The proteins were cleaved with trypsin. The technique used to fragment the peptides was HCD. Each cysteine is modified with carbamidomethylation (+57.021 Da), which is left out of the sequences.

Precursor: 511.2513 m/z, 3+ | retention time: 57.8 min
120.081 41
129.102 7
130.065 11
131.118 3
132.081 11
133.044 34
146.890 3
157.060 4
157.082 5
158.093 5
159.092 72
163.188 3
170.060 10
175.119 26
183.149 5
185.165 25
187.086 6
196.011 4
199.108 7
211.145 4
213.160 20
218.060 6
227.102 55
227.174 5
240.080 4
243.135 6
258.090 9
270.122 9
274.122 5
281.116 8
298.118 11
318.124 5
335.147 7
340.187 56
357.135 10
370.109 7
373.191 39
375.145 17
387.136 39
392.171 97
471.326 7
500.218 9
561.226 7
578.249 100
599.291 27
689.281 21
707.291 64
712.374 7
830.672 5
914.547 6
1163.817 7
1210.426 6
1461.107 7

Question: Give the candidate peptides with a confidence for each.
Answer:
1. VLCPELIEWGCR	99%

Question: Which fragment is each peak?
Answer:
- 133.04: immonium C(cam)
- 158.09: y1-NH3
- 159.09: immonium W
- 175.12: y1
- 185.17: a2
- 199.11: int PE-CO
- 213.16: b2
- 218.06: int GC
- 227.10: int PE
- 227.17: int LI
- 243.14: int EL
- 258.09: int CP
- 274.12: int LC
- 281.12: y4-NH3++
- 318.12: y2-NH3
- 335.15: y2
- 340.19: int PEL
- 373.19: b3
- 375.15: y3-NH3
- 387.14: int CPE
- 392.17: y3
- 500.22: int LCPE
- 561.23: y4-NH3
- 578.25: y4
- 599.29: b5
- 689.28: y5-H2O
- 707.29: y5
- 712.37: b6

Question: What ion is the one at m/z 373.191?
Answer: It is b3 at m/z 373.191: the first 3 residues (VLC), charge 1+.

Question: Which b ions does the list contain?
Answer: b2, b3, b5 and b6.

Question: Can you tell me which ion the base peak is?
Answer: At m/z 578.249: y4, corresponding to the last 4 residues (WGCR), charge 1+.